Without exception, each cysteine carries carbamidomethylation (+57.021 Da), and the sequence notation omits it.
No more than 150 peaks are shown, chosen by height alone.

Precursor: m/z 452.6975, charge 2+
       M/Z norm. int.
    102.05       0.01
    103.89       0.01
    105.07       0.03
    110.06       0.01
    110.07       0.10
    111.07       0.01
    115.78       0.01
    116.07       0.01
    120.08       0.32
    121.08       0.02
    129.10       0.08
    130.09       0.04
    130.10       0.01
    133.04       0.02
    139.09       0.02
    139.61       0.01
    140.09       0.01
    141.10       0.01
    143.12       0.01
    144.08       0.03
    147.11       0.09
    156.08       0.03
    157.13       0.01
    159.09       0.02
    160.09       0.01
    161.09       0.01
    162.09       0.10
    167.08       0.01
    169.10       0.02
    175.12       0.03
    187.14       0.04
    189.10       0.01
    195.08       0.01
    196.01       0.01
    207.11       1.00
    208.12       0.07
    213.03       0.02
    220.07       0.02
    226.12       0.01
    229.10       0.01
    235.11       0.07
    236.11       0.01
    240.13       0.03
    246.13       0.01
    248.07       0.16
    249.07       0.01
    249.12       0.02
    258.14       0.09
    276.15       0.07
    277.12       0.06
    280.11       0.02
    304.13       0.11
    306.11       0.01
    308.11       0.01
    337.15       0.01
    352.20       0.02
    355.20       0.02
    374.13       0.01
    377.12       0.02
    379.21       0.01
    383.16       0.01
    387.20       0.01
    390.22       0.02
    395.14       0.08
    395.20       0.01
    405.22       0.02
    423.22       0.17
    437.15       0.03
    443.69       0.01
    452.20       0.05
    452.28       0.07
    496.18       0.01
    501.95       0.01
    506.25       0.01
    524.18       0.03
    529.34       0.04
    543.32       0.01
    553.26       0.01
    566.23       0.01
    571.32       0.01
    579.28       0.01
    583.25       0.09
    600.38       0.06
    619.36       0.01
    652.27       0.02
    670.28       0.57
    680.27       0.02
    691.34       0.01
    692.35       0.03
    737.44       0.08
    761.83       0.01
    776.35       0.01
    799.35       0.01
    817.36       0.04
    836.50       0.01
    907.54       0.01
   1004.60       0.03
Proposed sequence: SFSCFEK (prob. 99%)
Modified residues: only the fixed ones | Monoisotopic mass: 903.3797 Da | Error: +0.9 ppm | Intensity explained: 73% | Cleavages seen: 6 of 6 | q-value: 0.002 | Precursor neutral mass: 903.380 Da
Fragment annotation: y1 (147.11), y2 (276.15), y3 (423.22), y4 (583.25), y5 (670.28), y6 (817.36), b2 (235.11), y1-H2O (129.10), y1-NH3 (130.09), y2-H2O (258.14), y4-NH3 (566.23), y5-H2O (652.27), y6-H2O (799.35), b3-H2O (304.13), a2 (207.11), parent-H2O^2+ (443.69), int. SC-CO (220.07), int. SC (248.07), int. FE-CO (249.12), int. FE (277.12), int. CF-CO (280.11), int. CF (308.11), int. FSC-H2O (377.12), int. FSC (395.14), int. CFE (437.15), int. SCFE (524.18), immonium E (102.05), immonium F (120.08), immonium C(cam) (133.04), immonium F M+1 (121.08), y1-H2O M+1 (130.10), a2 M+1 (208.12), b2 M+1 (236.11), int. SC M+1 (249.07)

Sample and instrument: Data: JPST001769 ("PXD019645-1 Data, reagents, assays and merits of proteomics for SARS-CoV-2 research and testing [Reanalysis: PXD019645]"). Digestion was done with trypsin. Instrument = Orbitrap Fusion Lumos.